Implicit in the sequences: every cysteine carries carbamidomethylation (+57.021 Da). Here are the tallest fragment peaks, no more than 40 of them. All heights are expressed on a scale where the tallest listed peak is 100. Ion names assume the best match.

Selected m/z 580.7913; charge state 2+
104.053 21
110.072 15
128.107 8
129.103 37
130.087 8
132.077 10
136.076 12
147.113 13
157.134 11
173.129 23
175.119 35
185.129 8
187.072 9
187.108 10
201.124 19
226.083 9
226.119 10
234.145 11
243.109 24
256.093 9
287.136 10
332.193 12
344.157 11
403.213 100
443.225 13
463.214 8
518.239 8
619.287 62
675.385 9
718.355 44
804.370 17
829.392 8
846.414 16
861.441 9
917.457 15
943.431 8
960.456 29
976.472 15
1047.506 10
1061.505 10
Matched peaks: 104.053 (immonium M); 173.129 (a2); 175.119 (y1); 201.124 (b2); 243.109 (int(NQ)); 344.157 (int(TNQ)); 403.213 (y3); 443.225 (b4); 518.239 (y4); 619.287 (y5); 718.355 (y6); 829.392 (y7-NH3); 846.414 (y7); 943.431 (y8-NH3); 960.456 (y8); 1061.505 (y9)
First choice: VTNQVTDPMR
Probability: 99%
Molecular formula: C47H81N15O17S
Calculated mass: 1159.5656 Da
Error: +2.1 ppm
Bonds covered: 8 of 9
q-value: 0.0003
Protein match: glycogenin glucosyltransferase (LOC116291870, A0A6P8HJB6)
Observed mass: 1159.568 Da
Specificity: one end was not made by the enzyme
Order taken from the database: P8-M9

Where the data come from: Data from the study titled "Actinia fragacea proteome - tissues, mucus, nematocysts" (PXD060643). Species sampled: Actinia fragacea. The sample: extract: SDT buffer protein extract, trypsin digest. Proteins were cut into peptides with trypsin. Note that the data were acquired on Q Exactive HF with HCD fragmentation.